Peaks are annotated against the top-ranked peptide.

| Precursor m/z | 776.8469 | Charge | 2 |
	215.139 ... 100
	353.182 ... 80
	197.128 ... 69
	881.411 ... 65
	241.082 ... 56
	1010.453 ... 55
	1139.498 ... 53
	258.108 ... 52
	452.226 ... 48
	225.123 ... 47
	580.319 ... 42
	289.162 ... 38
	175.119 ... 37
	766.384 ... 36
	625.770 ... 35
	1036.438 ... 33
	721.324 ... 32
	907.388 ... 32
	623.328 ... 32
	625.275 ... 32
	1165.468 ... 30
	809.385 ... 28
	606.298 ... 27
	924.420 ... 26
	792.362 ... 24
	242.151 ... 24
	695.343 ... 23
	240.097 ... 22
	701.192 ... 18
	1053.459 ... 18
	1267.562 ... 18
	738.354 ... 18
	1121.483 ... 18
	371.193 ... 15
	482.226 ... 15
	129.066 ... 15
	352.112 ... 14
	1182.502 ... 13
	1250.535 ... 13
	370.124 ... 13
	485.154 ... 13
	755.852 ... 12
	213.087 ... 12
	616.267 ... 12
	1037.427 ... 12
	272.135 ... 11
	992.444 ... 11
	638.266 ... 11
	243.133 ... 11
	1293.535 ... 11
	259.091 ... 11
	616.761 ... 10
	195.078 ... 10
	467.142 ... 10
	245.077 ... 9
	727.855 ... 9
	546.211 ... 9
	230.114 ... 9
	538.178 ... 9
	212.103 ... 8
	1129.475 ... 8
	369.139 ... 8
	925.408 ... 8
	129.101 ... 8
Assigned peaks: [(175.119, "y1"), (289.162, "y2"), (452.226, "y3"), (623.328, "y4"), (738.354, "y5"), (809.385, "y6"), (924.420, "y7"), (1053.459, "y8"), (1182.502, "y9"), (243.133, "b2"), (371.193, "b3"), (272.135, "y2-17"), (606.298, "y4-17"), (721.324, "y5-17"), (792.362, "y6-17"), (907.388, "y7-17"), (1036.438, "y8-17"), (1165.468, "y9-17"), (1293.535, "y10-17"), (225.123, "b2-18"), (353.182, "b3-18"), (482.226, "b4-18"), (215.139, "a2"), (230.114, "internal-QE-28"), (240.097, "internal-QE-18"), (241.082, "internal-EE-18"), (242.151, "internal-LQ"), (245.077, "internal-ED"), (258.108, "internal-QE"), (259.091, "internal-EE")]
Best match: ELQEEDADK[Carbamyl]YNR
Confidence: 90%
Competing matches: n/a
Elemental formula: C63H97N19O27
Calculated monoisotopic mass: 1551.6801 Da
Precursor mass error: -0.6 ppm
Intensity explained: 57%
Protein match: Ribosomal protein L5 (PTSG_07253, F2UEH8)
Location: 237-248

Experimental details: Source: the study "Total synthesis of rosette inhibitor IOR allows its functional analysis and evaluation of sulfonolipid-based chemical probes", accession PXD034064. Proteolysis was carried out with trypsin.